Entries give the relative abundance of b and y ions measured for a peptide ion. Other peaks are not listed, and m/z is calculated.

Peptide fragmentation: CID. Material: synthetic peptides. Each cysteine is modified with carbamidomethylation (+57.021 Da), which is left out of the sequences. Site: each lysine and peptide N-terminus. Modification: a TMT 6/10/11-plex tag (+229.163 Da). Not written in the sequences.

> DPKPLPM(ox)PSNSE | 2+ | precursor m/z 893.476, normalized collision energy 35
    345.20 (1.000) (b1)
    349.14 (0.010) (y3)
    533.22 (0.440) (y5)
    553.85 (0.020) (b6++)
    627.37 (0.260) (b7++)
    675.90 (0.020) (b8++)
    680.26 (0.020) (y6)
    719.41 (0.120) (b9++)
    721.38 (0.110) (y11++)
    776.43 (0.220) (b10++)
    777.31 (0.640) (y7)
    799.51 (0.490) (b3)
    819.95 (0.290) (b11++)
    987.45 (0.280) (y9)
    1009.64 (0.880) (b5)
    1106.70 (0.020) (b6)
    1253.73 (0.250) (b7)
    1441.76 (0.940) (y11)

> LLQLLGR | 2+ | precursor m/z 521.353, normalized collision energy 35
    175.12 (0.200) (y1)
    229.66 (0.030) (y4++)
    232.14 (0.080) (y2)
    343.25 (0.430) (b1)
    345.22 (0.110) (y3)
    456.34 (0.350) (b2)
    458.31 (0.170) (y4)
    584.40 (0.540) (b3)
    586.37 (0.320) (y5)
    697.48 (0.980) (b4)
    699.45 (1.000) (y6)
    810.57 (0.760) (b5)
    867.59 (0.480) (b6)

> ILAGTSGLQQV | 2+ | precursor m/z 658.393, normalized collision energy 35
    246.14 (0.222) (y2)
    343.25 (0.167) (b1)
    374.20 (0.167) (y3)
    456.34 (0.278) (b2)
    487.29 (0.056) (y4)
    527.38 (0.472) (b3)
    544.31 (0.194) (y5)
    584.40 (0.083) (b4)
    631.34 (0.250) (y6)
    685.44 (0.333) (b5)
    732.39 (0.028) (y7)
    772.48 (0.278) (b6)
    789.41 (0.167) (y8)
    829.50 (0.333) (b7)
    860.45 (0.167) (y9)
    942.58 (1.000) (b8)
    973.53 (0.139) (y10)
    1070.64 (0.944) (b9)

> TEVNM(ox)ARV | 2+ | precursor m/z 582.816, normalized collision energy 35
    303.66 (0.071) (y5++)
    331.22 (0.143) (b1)
    345.22 (0.107) (y3)
    460.26 (0.679) (b2)
    492.26 (0.821) (y4)
    524.28 (1.000) (b7++)
    559.33 (0.393) (b3)
    606.30 (0.143) (y5)
    673.37 (0.393) (b4)
    705.37 (0.464) (y6)
    820.41 (0.214) (b5)
    834.41 (0.214) (y7)
    891.44 (0.250) (b6)

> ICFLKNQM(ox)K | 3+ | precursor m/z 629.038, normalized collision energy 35
    188.64 (0.020) (y1++)
    343.25 (0.420) (b1)
    376.28 (0.360) (y1)
    383.21 (0.010) (y4++)
    503.28 (0.170) (b2)
    523.31 (0.160) (y2)
    560.85 (0.810) (b5++)
    561.84 (0.350) (y5++)
    617.87 (0.260) (b6++)
    618.38 (0.180) (y6++)
    650.35 (0.160) (b3)
    651.37 (0.150) (y3)
    681.90 (1.000) (b7++)
    691.92 (0.240) (y7++)
    755.42 (0.350) (b8++)
    763.44 (0.250) (b4)
    765.41 (0.240) (y4)
    771.93 (0.760) (y8++)
    1120.70 (0.040) (b5)
    1122.67 (0.010) (y5)
    1234.74 (0.020) (b6)
    1235.75 (0.010) (y6)
    1509.83 (0.020) (b8)

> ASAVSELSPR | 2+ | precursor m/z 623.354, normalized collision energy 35
    272.17 (0.100) (y2)
    301.21 (0.170) (b1)
    359.20 (0.070) (y3)
    388.24 (0.110) (b2)
    459.28 (0.190) (b3)
    472.29 (1.000) (y4)
    473.25 (0.160) (y9++)
    558.34 (0.240) (b4)
    601.33 (0.120) (y5)
    645.38 (0.110) (b5)
    688.36 (0.170) (y6)
    774.42 (0.950) (b6)
    787.43 (0.120) (y7)
    858.47 (0.140) (y8)
    887.50 (0.230) (b7)
    945.50 (0.390) (y9)
    974.54 (0.430) (b8)
    1071.59 (0.060) (b9)

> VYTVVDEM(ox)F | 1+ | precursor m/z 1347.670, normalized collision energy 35
    492.30 (0.080) (b2)
    593.35 (0.180) (b3)
    692.42 (0.340) (b4)
    791.49 (0.430) (b5)
    906.51 (1.000) (b6)
    1019.44 (0.040) (y8)
    1035.56 (0.700) (b7)
    1182.59 (0.310) (b8)

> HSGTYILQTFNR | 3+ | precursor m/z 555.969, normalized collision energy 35
    175.12 (0.020) (y1)
    227.63 (0.010) (b2++)
    289.16 (0.070) (y2)
    306.67 (0.030) (b4++)
    333.17 (0.050) (y5++)
    367.23 (0.030) (b1)
    388.20 (0.440) (b5++)
    389.71 (0.120) (y6++)
    436.23 (0.370) (y3)
    444.74 (1.000) (b6++)
    446.26 (0.040) (y7++)
    454.26 (0.010) (b2)
    501.28 (0.700) (b7++)
    511.28 (0.020) (b3)
    527.79 (0.030) (y8++)
    537.28 (0.520) (y4)
    565.31 (0.200) (b8++)
    578.31 (0.020) (y9++)
    606.82 (0.230) (y10++)
    612.33 (0.070) (b4)
    615.84 (0.320) (b9++)
    650.34 (0.020) (y11++)
    665.34 (0.690) (y5)
    689.37 (0.070) (b10++)
    746.39 (0.130) (b11++)
    775.39 (0.190) (b5)
    778.42 (0.390) (y6)
    888.48 (0.220) (b6)
    891.50 (0.080) (y7)
    1001.56 (0.050) (b7)

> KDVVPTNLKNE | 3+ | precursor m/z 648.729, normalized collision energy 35
    294.22 (0.020) (b1++)
    351.73 (1.000) (b2++)
    401.27 (0.430) (b3++)
    450.80 (0.760) (b4++)
    499.33 (0.050) (b5++)
    522.80 (0.200) (y7++)
    549.85 (0.060) (b6++)
    572.33 (0.020) (y8++)
    587.43 (0.010) (b1)
    606.87 (0.140) (b7++)
    619.36 (0.130) (y3)
    663.41 (0.040) (b8++)
    702.46 (0.060) (b2)
    732.45 (0.070) (y4)
    801.52 (0.110) (b3)
    842.04 (0.030) (b9++)
    846.49 (0.070) (y5)
    899.06 (0.020) (b10++)
    900.59 (0.290) (b4)
    947.54 (0.060) (y6)
    1044.59 (0.480) (y7)
    1143.66 (0.050) (y8)
    1242.73 (0.070) (y9)

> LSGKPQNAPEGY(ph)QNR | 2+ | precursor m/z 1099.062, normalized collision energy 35
    343.25 (0.030) (b1)
    417.22 (0.020) (y3)
    430.29 (0.040) (b2)
    487.31 (0.010) (b3)
    507.71 (0.020) (y8++)
    564.73 (0.010) (y9++)
    592.36 (0.010) (b7++)
    660.25 (0.020) (y4)
    717.27 (0.390) (y5)
    740.93 (0.060) (b10++)
    769.44 (0.020) (b11++)
    844.57 (1.000) (b4)
    846.31 (0.040) (y6)
    855.91 (0.030) (y12++)
    884.42 (0.050) (y13++)
    890.96 (0.020) (b12++)
    927.94 (0.240) (y14++)
    941.62 (0.050) (b5)
    943.37 (0.470) (y7)
    954.98 (0.040) (b13++)
    1012.01 (0.100) (b14++)
    1014.40 (0.340) (y8)
    1069.68 (0.220) (b6)
    1128.45 (0.060) (y9)
    1183.72 (0.290) (b7)
    1254.76 (0.450) (b8)
    1256.51 (0.140) (y10)
    1351.81 (0.030) (b9)
    1353.56 (0.630) (y11)
    1480.85 (0.390) (b10)
    1537.87 (0.010) (b11)
    1710.82 (0.010) (y12)
    1767.84 (0.020) (y13)
    1780.90 (0.020) (b12)
    1854.87 (0.050) (y14)
    1908.96 (0.020) (b13)